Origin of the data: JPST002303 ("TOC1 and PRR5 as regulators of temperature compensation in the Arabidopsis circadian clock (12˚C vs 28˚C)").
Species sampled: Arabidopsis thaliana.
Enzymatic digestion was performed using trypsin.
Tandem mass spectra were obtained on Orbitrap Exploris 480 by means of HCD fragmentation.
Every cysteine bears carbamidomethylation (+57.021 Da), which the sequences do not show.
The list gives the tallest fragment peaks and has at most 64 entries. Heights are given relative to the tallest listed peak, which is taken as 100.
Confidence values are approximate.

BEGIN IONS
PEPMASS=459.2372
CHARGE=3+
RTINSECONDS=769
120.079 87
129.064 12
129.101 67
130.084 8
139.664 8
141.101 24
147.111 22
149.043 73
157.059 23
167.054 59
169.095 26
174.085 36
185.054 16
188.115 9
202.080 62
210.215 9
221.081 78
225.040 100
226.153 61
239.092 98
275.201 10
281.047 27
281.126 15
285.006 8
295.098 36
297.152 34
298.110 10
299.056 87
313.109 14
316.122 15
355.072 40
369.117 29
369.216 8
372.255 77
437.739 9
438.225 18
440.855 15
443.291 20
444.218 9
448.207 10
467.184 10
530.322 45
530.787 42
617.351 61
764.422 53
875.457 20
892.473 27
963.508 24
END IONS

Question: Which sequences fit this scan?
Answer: NSNPAQFSSAPKK
Est. probability: 99%
Next best: none close

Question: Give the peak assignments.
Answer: 120.08 = imm(F); 129.10 = y1-H2O; 130.08 = y1-NH3; 147.11 = y1; 174.09 = a2; 185.05 = b2-NH3; 202.08 = b2; 275.20 = y2; 297.15 = internal PAQ; 298.11 = b3-H2O; 316.12 = b3; 372.26 = y3; 437.74 = y8-H2O^2; 438.23 = y8-NH3^2; 443.29 = y4; 444.22 = internal PAQF; 467.18 = b5-NH3; 530.32 = y5; 530.79 = y10^2; 617.35 = y6; 764.42 = y7; 875.46 = y8-NH3; 892.47 = y8; 963.51 = y9